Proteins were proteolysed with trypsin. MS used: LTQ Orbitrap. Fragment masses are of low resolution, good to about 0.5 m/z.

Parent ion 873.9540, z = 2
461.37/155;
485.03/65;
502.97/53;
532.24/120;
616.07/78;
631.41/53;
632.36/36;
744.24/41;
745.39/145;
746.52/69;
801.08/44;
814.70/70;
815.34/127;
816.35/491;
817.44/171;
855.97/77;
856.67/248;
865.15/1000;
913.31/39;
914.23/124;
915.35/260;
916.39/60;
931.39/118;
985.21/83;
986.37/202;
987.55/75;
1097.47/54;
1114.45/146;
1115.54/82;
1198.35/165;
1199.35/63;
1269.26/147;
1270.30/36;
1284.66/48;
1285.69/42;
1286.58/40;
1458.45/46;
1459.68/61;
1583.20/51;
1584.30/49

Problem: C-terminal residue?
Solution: Lysine (K).

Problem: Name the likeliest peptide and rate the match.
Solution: QC(+57.02)SSGLQAVANVASNIK (very high, 99%)

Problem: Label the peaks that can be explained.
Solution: 461.37 y4, 532.24 y5, 631.41 y6, 745.39 y7, 816.35 y8, 915.35 y9, 986.37 y10, 1114.45 y11, 1284.66 y13, 931.39 b9, 1097.47 y11-17, 502.97 b5-17, 616.07 b6-17, 744.24 b7-17, 815.34 b8-17, 913.31 b9-18, 914.23 b9-17, 985.21 b10-17, 1198.35 b12-17, 1459.68 a15, 865.15 precursor-18^2, 746.52 y7 13C, 817.44 y8 13C, 916.39 y9 13C, 987.55 y10 13C, 1115.54 y11 13C, 1199.35 b12-17 13C, 1285.69 y13 13C

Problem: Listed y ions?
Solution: y4, y5, y6, y7, y8, y9, y10, y11 and y13.

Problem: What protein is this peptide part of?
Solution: acetyl-CoA C-acyltransferase (Os10g0457600, A3C5F4), residues 136 to 152.

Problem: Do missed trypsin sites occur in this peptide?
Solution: None were missed.

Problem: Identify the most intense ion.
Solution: The peak at m/z 865.15 comes from precursor-18^2, that is, the whole peptide after loss of water.